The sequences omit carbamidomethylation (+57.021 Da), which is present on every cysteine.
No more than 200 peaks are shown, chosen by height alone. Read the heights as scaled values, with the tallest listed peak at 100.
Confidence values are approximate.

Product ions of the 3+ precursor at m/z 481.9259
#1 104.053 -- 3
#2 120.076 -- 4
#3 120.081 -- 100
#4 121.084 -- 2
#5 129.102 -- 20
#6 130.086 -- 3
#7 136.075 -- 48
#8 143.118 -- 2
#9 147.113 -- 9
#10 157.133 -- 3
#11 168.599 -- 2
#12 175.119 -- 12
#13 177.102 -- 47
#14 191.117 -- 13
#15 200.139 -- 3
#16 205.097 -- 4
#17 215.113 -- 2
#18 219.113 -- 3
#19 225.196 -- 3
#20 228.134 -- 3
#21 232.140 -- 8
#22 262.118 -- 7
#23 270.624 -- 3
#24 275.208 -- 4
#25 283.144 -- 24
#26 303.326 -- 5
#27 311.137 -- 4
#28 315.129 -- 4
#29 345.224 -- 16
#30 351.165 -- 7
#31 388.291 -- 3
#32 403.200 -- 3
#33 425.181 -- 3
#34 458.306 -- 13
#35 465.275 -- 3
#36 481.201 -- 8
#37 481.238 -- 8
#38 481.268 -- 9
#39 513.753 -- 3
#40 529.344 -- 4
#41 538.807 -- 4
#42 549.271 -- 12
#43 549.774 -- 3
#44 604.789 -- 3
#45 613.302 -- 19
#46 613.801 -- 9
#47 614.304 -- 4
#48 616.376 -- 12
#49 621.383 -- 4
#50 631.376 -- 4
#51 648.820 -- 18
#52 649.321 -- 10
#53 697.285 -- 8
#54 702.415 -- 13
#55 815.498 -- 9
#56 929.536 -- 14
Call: GFYFNLANEIKK [0.99]
Modified residues: none | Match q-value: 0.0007
Annotated peaks: imm F at 120.081, imm F M+1 at 121.084, y1-H2O at 129.102, y1-NH3 at 130.086, imm Y at 136.075, y1 at 147.113, a2 at 177.102, internal NL-CO at 200.139, b2 at 205.097, internal NL at 228.134, internal FN at 262.118, y2 at 275.208, internal FY-CO at 283.144, internal FY at 311.137, internal ANE at 315.129, y3 at 388.291, internal YFN at 425.181, y8++ at 465.275, y9++ at 538.807, y5 at 631.376, y6 at 702.415, y7 at 815.498, y8 at 929.536

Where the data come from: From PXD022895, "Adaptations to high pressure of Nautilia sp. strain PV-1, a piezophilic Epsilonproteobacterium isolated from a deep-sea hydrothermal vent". Species of origin: Nautilia sp. PV-1. Sample details: strain: PV-1; material: cells; genome: NZ_CP026530. Digestion was done with trypsin. The experiment used Q Exactive HF as its mass spectrometer.